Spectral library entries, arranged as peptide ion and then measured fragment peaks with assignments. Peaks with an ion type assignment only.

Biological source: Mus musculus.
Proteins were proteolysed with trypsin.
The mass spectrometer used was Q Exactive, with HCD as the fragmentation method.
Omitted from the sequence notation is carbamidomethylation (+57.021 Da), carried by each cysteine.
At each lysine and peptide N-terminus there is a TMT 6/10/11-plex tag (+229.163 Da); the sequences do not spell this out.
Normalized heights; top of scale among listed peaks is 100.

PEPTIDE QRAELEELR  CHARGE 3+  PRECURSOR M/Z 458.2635
102.055 33 Imm-E
112.087 22 Imm-R-NH3
157.108 4 y1-H2O
158.092 25 y1-NH3
175.119 100 y1
230.170 69 tag ion
257.668 13 b2++
271.177 13 y2-NH3
284.674 7 b3-NH3++
288.203 100 y2
357.709 37 b4++
358.228 16 b1
399.236 4 y3-H2O
414.251 12 b5++
417.245 17 y3
478.772 39 b6++
497.305 22 b2-NH3
543.294 29 b7++
546.289 19 y4
568.339 21 b3-NH3
659.372 18 y5
697.383 29 b4-NH3
714.413 3 b4
770.404 3 y6-H2O
788.413 5 y6
859.454 9 y7
Confidence: confident, 99%